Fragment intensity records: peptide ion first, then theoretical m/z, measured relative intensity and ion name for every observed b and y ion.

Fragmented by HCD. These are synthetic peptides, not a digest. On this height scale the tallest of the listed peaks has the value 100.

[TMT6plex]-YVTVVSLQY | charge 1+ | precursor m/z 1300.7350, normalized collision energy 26
[393.234,8] b1
[492.302,18] b2
[593.350,23] b3
[692.418,60] b4
[791.486,100] b5
[809.440,1] y7
[878.518,57] b6
[991.603,40] b7
[1119.661,72] b8

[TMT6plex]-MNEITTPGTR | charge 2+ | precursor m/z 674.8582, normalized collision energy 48
[175.119,60] y1
[276.167,6] y2
[361.211,35] b1
[430.241,46] y4
[475.254,41] b2
[531.289,6] y5
[604.296,100] b3
[632.336,8] y6
[717.380,24] b4
[745.420,10] y7
[818.428,10] b5
[874.463,3] y8
[919.476,1] b6
[988.506,3] y9

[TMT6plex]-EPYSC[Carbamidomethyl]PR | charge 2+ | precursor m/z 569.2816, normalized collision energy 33
[175.119,14] y1
[272.172,7] y2
[359.213,86] b1
[390.179,5] y6^2+
[619.329,9] b3
[706.361,13] b4
[779.350,100] y6
[866.392,23] b5

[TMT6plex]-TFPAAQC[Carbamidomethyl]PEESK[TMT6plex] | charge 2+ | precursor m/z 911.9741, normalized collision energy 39
[331.218,100] b1
[376.276,26] y1
[463.308,45] y2
[478.286,73] b2
[489.742,2] y6^2+
[575.339,5] b3
[589.290,2] y8^2+
[592.350,23] y3
[646.376,28] b4
[673.335,3] y10^2+
[717.413,20] b5
[721.393,5] y4
[746.869,1] y11^2+
[818.446,68] y5
[845.472,17] b6
[978.476,24] y6
[1005.503,9] b7
[1106.535,6] y7
[1177.572,8] y8
[1231.598,2] b9
[1248.609,3] y9
[1345.662,14] y10
[1360.641,1] b10
[1492.730,3] y11

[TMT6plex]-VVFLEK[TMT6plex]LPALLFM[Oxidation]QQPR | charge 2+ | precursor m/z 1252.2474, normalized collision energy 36
[175.119,10] y1
[272.172,24] y2
[329.239,79] b1
[400.230,6] y3
[428.307,75] b2
[528.289,12] y4
[575.375,57] b3
[688.460,40] b4
[728.471,7] b9^2+
[785.013,9] b10^2+
[817.502,48] b5
[841.555,24] b11^2+
[915.089,9] b12^2+
[1038.598,9] y15^2+
[1174.760,100] b6
[1216.651,45] y10
[1287.844,90] b7
[1329.735,12] y11
[1455.934,9] b9
[1569.018,9] b10

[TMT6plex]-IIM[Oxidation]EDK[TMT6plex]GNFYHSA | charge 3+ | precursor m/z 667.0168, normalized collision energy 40
[177.087,18] y2
[314.146,68] y3
[343.254,100] b1
[456.338,82] b2
[477.209,5] y4
[602.854,16] b6^2+
[603.374,20] b3
[631.365,18] b7^2+
[688.386,100] b8^2+
[732.416,7] b4
[761.921,52] b9^2+
[843.452,16] b10^2+
[847.443,14] b5
[1152.600,2] y8